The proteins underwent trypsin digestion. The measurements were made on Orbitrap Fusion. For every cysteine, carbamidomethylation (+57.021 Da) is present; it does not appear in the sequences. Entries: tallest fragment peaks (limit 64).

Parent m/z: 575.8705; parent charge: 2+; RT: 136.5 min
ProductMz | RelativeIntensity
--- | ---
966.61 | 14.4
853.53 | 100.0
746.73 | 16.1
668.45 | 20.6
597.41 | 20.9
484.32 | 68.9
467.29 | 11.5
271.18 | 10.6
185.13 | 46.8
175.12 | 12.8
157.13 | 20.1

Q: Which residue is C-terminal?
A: Residue: arginine (R).

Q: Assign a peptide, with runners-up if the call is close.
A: LALGQALPVIR (secure)

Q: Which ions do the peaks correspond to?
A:
175.12 y1 +R
484.32 y4 +PVI
597.41 y5 +L
668.45 y6 +A
853.53 y8 +GQ
966.61 y9 +L
185.13 b2 +LA
271.18 y2-NH3
157.13 a2

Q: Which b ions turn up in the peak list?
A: b2.